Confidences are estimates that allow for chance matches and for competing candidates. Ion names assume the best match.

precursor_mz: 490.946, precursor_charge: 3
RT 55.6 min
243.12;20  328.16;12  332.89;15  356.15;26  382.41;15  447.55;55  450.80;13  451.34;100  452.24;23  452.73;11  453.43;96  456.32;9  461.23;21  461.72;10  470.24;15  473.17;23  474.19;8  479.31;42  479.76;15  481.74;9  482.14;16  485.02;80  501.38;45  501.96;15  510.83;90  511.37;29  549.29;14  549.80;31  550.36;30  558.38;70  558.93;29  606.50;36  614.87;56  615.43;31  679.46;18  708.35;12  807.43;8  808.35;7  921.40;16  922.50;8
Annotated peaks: 451.34 -> y1 | 550.36 -> y2 | 332.89 -> y3²⁺ | 382.41 -> y4²⁺ | 450.80 -> y5²⁺ | 501.38 -> y6²⁺ | 558.38 -> y7²⁺ | 614.87 -> y8²⁺ | 679.46 -> y9²⁺ | 453.43 -> y9³⁺ | 243.12 -> b2 | 356.15 -> b3 | 470.24 -> b4 | 708.35 -> b6 | 807.43 -> b7 | 921.40 -> b8 | 461.23 -> b8²⁺ | 510.83 -> b9²⁺ | 549.29 -> y7-H2O²⁺ | 328.16 -> a3 | 485.02 -> p-H2O³⁺ | 922.50 -> b8 M+1
Suggested sequence: (ac)-AELNTHVNVK(tmtpro), 99%
Modified residues: acetylation on the N-terminus and a TMTpro tag on K10 | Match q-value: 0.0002 | Protein match: SPATS2-like protein (SPATS2L, Q9NUQ6) | Position in protein: 2-11 | Neutral mass: 1469.816 Da | Residues whose order the peaks leave open: none

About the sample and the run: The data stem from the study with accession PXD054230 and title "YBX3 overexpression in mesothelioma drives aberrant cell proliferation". The sample analysed here came from Homo sapiens. Experimental condition: material: cultured cells; extract: OOPS interface (RNA-bound proteins); mixed conditions: mesothelioma patient-derived cell lines 7T, 8T, 13T and healthy primary control cells. Enzyme: trypsin. Acquisition: CID on Orbitrap Fusion Lumos. Low-resolution MS/MS; allow 0.5 m/z on fragment masses.